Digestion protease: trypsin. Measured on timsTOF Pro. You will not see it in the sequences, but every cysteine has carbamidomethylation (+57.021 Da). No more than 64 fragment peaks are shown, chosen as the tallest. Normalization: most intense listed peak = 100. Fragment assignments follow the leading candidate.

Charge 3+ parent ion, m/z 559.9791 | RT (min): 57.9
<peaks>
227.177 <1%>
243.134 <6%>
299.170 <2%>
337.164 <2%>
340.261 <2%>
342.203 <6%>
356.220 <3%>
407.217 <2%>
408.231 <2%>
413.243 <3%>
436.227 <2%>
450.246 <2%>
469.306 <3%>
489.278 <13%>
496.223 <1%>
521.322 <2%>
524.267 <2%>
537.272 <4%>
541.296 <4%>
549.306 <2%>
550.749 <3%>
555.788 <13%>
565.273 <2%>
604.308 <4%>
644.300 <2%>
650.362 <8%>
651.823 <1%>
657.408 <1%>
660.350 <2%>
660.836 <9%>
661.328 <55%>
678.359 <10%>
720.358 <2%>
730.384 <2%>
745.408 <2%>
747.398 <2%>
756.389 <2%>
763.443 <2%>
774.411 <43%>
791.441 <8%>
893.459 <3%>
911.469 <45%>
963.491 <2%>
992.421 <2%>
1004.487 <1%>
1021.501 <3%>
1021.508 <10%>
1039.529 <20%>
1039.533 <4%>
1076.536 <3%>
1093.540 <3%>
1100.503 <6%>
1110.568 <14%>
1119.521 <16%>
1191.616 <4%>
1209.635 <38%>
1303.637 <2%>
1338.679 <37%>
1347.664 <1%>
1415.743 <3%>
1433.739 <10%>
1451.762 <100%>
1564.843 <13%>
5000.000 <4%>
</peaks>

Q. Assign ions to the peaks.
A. 489.278 (y4+) | 604.308 (y5+) | 661.328 (y6+) | 774.411 (y7+) | 911.469 (y8+) | 1039.529 (y9+) | 1110.568 (y10+) | 555.788 (y10++) | 1209.635 (y11+) | 1338.679 (y12+) | 1451.762 (y13+) | 1564.843 (y14+) | 227.177 (b2+) | 340.261 (b3+) | 469.306 (b4+) | 644.300 (y6-NH3+) | 893.459 (y8-H2O+) | 1093.540 (y10-NH3+) | 1191.616 (y11-H2O+) | 660.836 (y12-H2O++) | 243.134 (internal LE) | 299.170 (internal VAQ) | 337.164 (internal AQH) | 342.203 (internal LEV) | 356.220 (internal ILE) | 413.243 (internal LEVA) | 450.246 (internal AQHL)

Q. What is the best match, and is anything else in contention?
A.
1. LILEVAQHLGDNTVR (secure, 99%)

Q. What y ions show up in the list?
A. y4, y5, y6, y7, y8, y9, y10, y11, y12, y13 and y14.

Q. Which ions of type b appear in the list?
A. b2, b3 and b4.